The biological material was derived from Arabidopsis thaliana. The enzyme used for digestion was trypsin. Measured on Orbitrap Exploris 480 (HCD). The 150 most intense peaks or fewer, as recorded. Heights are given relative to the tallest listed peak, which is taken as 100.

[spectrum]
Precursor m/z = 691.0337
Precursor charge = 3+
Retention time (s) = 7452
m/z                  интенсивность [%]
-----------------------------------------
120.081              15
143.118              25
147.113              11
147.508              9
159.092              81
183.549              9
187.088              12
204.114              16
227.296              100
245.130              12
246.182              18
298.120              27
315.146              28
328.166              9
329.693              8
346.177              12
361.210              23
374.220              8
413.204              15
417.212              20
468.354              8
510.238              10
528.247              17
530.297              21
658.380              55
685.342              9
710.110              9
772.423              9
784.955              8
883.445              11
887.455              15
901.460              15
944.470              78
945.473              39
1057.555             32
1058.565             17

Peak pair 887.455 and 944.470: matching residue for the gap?
That is a gap of 57.015, so it matches glycine (G) (residue mass 57.021).

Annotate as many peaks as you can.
{"159.092": "W immonium", "944.470": "y9", "658.380": "y6", "945.473": "y9 13C", "1057.555": "y10", "315.146": "internal-WQ", "143.118": "a2", "361.210": "y3", "530.297": "internal-PFTAL", "417.212": "internal-PFTA", "246.182": "y2", "1058.565": "y10 13C", "413.204": "internal-PSID", "120.081": "F immonium", "901.460": "b8", "887.455": "y8", "245.130": "internal-PF", "346.177": "internal-PFT", "883.445": "b8-18", "147.113": "y1", "328.166": "internal-PFT-18", "772.423": "y7", "329.693": "y6^2"}

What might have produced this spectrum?
GLWQPFTALLGDNPSIDVK
Estimated probability: 99%